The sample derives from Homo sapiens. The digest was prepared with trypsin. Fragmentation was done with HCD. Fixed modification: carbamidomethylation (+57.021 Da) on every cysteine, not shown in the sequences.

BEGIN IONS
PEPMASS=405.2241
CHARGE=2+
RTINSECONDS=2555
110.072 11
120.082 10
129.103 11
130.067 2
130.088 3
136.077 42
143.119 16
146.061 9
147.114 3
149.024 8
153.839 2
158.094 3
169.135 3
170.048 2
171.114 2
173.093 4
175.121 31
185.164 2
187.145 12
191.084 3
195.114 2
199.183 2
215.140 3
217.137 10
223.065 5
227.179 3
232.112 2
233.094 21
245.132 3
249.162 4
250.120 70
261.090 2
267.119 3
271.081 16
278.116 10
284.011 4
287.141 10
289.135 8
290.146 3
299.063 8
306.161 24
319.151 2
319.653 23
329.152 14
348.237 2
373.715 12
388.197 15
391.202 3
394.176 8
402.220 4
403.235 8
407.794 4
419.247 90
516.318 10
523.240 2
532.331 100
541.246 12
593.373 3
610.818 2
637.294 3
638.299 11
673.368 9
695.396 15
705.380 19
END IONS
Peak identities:
- 175.12: y1+ +R
- 306.16: y2+ +M
- 419.25: y3+ +L
- 532.33: y4+ +I
- 695.40: y5+ +Y
- 278.12: b2+ +NY
- 391.20: b3+ +I
- 158.09: y1-NH3+
- 289.14: y2-NH3+
- 402.22: y3-NH3+
- 261.09: b2-NH3+
- 250.12: a2+
- 199.18: IL-CO internal
- 217.14: LM-CO internal
- 227.18: IL internal
- 245.13: LM internal
- 136.08: immonium Y
Proposed peptides:
#1 NYILMR | likely
#2 NYLLMR | unlikely
I/L variants: identical fragment masses.
Precursor neutral mass: 808.434 Da